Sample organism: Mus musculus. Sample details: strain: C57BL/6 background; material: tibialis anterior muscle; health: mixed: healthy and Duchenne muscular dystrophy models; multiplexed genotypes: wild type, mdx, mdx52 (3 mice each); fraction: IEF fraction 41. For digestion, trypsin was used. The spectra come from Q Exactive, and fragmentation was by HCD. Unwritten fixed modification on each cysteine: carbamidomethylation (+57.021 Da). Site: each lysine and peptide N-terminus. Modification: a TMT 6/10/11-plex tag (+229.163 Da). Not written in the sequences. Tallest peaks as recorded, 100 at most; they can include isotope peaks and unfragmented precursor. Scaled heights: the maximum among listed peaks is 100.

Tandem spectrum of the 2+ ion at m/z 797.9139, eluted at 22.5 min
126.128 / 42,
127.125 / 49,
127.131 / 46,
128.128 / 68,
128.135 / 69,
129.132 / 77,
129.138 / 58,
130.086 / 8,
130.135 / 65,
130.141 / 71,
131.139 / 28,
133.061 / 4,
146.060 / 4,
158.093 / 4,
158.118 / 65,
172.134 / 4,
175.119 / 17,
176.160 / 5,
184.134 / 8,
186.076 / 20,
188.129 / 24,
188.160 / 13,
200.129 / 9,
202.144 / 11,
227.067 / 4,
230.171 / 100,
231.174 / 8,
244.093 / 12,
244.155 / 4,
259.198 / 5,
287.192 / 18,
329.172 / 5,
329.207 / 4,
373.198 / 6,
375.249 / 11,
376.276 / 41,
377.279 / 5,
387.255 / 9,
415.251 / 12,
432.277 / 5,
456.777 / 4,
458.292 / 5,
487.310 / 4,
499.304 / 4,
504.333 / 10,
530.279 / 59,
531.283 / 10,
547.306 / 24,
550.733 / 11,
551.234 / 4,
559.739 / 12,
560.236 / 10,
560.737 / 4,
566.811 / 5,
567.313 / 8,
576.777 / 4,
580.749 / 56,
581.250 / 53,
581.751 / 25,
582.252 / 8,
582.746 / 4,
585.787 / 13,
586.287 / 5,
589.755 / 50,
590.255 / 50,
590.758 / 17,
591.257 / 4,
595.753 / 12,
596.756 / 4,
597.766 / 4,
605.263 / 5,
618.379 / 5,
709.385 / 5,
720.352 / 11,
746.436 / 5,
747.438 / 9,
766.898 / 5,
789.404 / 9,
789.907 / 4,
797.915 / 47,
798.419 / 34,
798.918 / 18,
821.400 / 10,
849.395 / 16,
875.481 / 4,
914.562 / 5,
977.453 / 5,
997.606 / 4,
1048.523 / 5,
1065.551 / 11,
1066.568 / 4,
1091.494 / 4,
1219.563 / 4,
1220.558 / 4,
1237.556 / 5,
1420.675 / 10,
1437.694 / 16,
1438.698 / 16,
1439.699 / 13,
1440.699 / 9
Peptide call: GQDW(kyn)EQNQK, 90%
PTMs: oxidation to kynurenine on W4
Monoisotopic mass: 1593.8153 Da
Matched intensity: 58%
Neutral mass: 1593.813 Da
Order taken from the database: none
Fragment matches:
230.171  whole tag
129.132  tag reporter
130.141  tag reporter
128.135  tag reporter
128.128  tag reporter
130.135  tag reporter
530.279  b3
129.138  tag reporter
127.125  tag reporter
797.915  precursor++
127.131  tag reporter
126.128  tag reporter
376.276  y1
798.419  precursor++ 13C
131.139  tag reporter
287.192  b1
798.918  precursor++ 13C2
849.395  b5
415.251  b2
720.352  b4
1065.551  y6
504.333  y2
531.283  b3 13C
821.400  a5
387.255  a2
789.404  precursor-NH3++
231.174  whole tag 13C
746.436  y4
618.379  y3
1048.523  y6-NH3
377.279  y1 13C
259.198  a1
977.453  b6
789.907  precursor-NH3++ 13C
1219.563  b8
1091.494  b7
487.310  y2-NH3
1220.558  b8 13C
875.481  y5